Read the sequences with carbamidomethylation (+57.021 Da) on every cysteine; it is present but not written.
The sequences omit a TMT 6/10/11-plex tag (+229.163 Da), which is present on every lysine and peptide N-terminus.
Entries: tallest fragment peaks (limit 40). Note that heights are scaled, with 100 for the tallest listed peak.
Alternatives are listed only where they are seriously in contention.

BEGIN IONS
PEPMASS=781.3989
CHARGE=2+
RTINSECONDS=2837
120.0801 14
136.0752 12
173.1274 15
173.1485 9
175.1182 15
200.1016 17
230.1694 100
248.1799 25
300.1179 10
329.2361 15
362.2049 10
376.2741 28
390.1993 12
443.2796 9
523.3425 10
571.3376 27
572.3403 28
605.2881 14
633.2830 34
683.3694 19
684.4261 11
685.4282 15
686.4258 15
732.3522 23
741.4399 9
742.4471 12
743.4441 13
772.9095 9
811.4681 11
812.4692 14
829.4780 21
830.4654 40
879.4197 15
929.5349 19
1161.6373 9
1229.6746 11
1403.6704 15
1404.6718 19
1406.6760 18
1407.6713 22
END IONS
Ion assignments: 120.0801 is imm F, 230.1694 is tag ion, 362.2049 is a(1), 376.2741 is y(1), 390.1993 is b(1), 523.3425 is y(2), 605.2881 is a(3), 633.2830 is b(3), 683.3694 is y(3), 732.3522 is b(4), 879.4197 is b(5)
Possible identities:
- CNEVFCFK | firm, 99%
Modifications: only the fixed ones
Formula: C64[13C]8H110N14[15N]2O18S2
Precursor error: -0.1 ppm
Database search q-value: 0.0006
Protein: E3 ubiquitin-protein ligase ARIH2 (ARIH2, O95376)
Position in protein: 252-259
Species: Homo sapiens

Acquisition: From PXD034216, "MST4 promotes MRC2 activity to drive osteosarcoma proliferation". Taxon: Homo sapiens. The proteins were cleaved with trypsin. Spectra were recorded on Orbitrap Fusion using HCD fragmentation.